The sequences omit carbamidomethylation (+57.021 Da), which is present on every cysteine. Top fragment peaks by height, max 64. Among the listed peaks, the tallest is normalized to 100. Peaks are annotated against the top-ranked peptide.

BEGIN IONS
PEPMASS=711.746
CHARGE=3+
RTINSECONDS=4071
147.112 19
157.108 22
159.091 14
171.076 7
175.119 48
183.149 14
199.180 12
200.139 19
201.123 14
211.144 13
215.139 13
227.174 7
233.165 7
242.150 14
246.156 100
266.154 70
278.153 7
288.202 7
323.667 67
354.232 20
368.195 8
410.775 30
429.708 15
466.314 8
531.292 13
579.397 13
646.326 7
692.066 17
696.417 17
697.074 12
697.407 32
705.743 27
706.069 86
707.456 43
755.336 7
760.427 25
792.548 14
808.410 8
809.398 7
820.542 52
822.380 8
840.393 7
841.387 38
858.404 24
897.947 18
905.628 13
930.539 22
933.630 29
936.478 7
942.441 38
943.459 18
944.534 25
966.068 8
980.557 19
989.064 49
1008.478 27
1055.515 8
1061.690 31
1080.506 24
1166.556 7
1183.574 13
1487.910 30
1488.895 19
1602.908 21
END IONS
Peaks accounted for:
- y1-H2O, 157.108
- y1, 175.119
- PL-CO internal, 183.149
- LI-CO internal, 199.180
- PL internal, 211.144
- IT internal, 215.139
- LI internal, 227.174
- LQ internal, 242.150
- y2, 246.156
- y4++, 266.154
- y5++, 323.667
- b6++, 354.232
- b7++, 410.775
- y7++, 429.708
- b4, 466.314
- b5, 579.397
- y5, 646.326
- precursor-H2O+++, 705.743
- precursor-NH3+++, 706.069
- b6, 707.456
- a7, 792.548
- b7, 820.542
- y7-H2O, 840.393
- y7-NH3, 841.387
- y7, 858.404
- a8, 905.628
- b8, 933.630
- b16++, 944.534
- y17-NH3++, 980.557
- y17++, 989.064
- y9-NH3, 1055.515
- b9, 1061.690
- y10-NH3, 1183.574
- b13, 1487.910
- b14, 1602.908
Top hit: RPLVLQLIQITPDDREAR
Probability: 99%
Molecular formula: C93H161N29O28; Theoretical neutral mass: 2132.2066 Da; Explained intensity: 70%; Bond coverage: 12 of 17; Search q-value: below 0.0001; Protein match: dynamin GTPase (DPMN_129949, A0A9D4H239); Position in protein: 61-78; Protein's organism: Dreissena polymorpha; Observed mass: 2132.216 Da; Order taken from the database: P2-V4, I10-T11, P12-D13, R15-E16

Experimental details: Organism(s): Dreissena polymorpha. The proteins underwent trypsin digestion. Run on Q Exactive.